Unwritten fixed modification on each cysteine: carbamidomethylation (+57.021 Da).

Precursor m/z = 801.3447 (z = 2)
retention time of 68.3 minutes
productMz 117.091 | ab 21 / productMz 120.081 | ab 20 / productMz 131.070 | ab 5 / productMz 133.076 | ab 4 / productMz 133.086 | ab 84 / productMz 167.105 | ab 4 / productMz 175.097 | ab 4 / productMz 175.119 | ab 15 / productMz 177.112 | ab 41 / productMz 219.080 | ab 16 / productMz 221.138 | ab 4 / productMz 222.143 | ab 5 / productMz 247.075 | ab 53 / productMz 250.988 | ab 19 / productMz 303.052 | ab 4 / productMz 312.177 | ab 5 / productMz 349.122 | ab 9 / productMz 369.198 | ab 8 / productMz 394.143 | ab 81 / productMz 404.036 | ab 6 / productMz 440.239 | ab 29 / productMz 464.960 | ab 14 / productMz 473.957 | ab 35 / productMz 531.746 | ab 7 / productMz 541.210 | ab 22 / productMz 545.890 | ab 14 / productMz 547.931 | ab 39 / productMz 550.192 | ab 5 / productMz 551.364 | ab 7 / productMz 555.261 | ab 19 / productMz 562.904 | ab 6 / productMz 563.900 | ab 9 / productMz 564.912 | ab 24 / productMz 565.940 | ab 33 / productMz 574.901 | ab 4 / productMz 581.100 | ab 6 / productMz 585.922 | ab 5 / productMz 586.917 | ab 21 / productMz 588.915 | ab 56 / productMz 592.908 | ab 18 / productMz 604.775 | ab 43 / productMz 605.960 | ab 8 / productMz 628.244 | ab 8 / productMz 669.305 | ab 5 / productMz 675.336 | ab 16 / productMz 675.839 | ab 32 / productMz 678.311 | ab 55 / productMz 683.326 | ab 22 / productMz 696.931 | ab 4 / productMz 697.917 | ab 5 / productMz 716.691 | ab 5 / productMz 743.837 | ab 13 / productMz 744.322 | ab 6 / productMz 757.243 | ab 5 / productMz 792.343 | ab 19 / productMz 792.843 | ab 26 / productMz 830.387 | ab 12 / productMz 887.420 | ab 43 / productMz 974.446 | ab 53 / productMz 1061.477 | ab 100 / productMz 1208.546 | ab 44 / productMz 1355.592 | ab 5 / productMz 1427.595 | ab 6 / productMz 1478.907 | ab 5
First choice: DMFFSSGFQDAGHR
Conf.: 0.99
Calculated mass: 1600.6729 Da
Mass error: +1.2 ppm
Explained intensity: 55%
Bond coverage: 13 of 13
From protein: Mitogen-activated protein kinase kinase kinase 6 (MAP3K6, O95382)
Order not shown by the fragments: none
Matched peaks:
productMz 117.091 | ab 21 | ion none / productMz 120.081 | ab 20 | ion immonium F / productMz 131.070 | ab 5 | ion none / productMz 133.076 | ab 4 | ion none / productMz 133.086 | ab 84 | ion none / productMz 167.105 | ab 4 | ion none / productMz 175.097 | ab 4 | ion none / productMz 175.119 | ab 15 | ion y1 / productMz 177.112 | ab 41 | ion none / productMz 219.080 | ab 16 | ion a2 / productMz 221.138 | ab 4 | ion none / productMz 222.143 | ab 5 | ion none / productMz 247.075 | ab 53 | ion b2 / productMz 250.988 | ab 19 | ion none / productMz 303.052 | ab 4 | ion none / productMz 312.177 | ab 5 | ion y2 / productMz 349.122 | ab 9 | ion none / productMz 369.198 | ab 8 | ion y3 / productMz 394.143 | ab 81 | ion b3 / productMz 404.036 | ab 6 | ion none / productMz 440.239 | ab 29 | ion y4 / productMz 464.960 | ab 14 | ion none / productMz 473.957 | ab 35 | ion none / productMz 531.746 | ab 7 | ion none / productMz 541.210 | ab 22 | ion b4 / productMz 545.890 | ab 14 | ion none / productMz 547.931 | ab 39 | ion none / productMz 550.192 | ab 5 | ion none / productMz 551.364 | ab 7 | ion none / productMz 555.261 | ab 19 | ion y5 / productMz 562.904 | ab 6 | ion none / productMz 563.900 | ab 9 | ion none / productMz 564.912 | ab 24 | ion none / productMz 565.940 | ab 33 | ion none / productMz 574.901 | ab 4 | ion none / productMz 581.100 | ab 6 | ion none / productMz 585.922 | ab 5 | ion none / productMz 586.917 | ab 21 | ion none / productMz 588.915 | ab 56 | ion none / productMz 592.908 | ab 18 | ion none / productMz 604.775 | ab 43 | ion y11++ / productMz 605.960 | ab 8 | ion none / productMz 628.244 | ab 8 | ion b5 / productMz 669.305 | ab 5 | ion y12-H2O++ / productMz 675.336 | ab 16 | ion none / productMz 675.839 | ab 32 | ion none / productMz 678.311 | ab 55 | ion y12++ / productMz 683.326 | ab 22 | ion y6 / productMz 696.931 | ab 4 | ion none / productMz 697.917 | ab 5 | ion none / productMz 716.691 | ab 5 | ion none / productMz 743.837 | ab 13 | ion y13++ / productMz 744.322 | ab 6 | ion none / productMz 757.243 | ab 5 | ion none / productMz 792.343 | ab 19 | ion prec-H2O++ / productMz 792.843 | ab 26 | ion prec-NH3++ / productMz 830.387 | ab 12 | ion y7 / productMz 887.420 | ab 43 | ion y8 / productMz 974.446 | ab 53 | ion y9 / productMz 1061.477 | ab 100 | ion y10 / productMz 1208.546 | ab 44 | ion y11 / productMz 1355.592 | ab 5 | ion y12 / productMz 1427.595 | ab 6 | ion b13 / productMz 1478.907 | ab 5 | ion none

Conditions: The sample was sourced from Homo sapiens. Cleaved with trypsin. Method used for fragmentation: HCD.